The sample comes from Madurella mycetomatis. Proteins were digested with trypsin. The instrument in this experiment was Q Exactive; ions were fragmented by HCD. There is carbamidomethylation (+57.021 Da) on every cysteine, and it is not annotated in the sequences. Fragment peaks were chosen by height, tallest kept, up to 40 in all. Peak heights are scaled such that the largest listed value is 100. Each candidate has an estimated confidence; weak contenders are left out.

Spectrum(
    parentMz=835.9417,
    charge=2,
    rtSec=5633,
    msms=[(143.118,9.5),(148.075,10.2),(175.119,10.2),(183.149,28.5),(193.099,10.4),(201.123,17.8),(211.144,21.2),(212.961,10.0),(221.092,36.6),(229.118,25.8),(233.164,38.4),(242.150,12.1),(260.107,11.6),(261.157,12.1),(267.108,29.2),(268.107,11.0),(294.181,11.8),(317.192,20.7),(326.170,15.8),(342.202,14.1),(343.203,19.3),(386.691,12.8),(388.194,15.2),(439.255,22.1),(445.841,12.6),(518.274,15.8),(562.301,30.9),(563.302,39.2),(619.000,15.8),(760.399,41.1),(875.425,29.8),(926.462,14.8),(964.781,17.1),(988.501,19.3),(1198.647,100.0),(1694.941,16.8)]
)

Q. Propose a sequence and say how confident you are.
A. LDIMPLLDQISDAAR
Confidence in the match: 99%

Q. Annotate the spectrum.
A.
1198.647 → y11
760.399 → y7
875.425 → y8
229.118 → b2
439.255 → int(PLLD)
317.192 → y3
988.501 → y9
201.123 → a2
342.202 → b3
175.119 → y1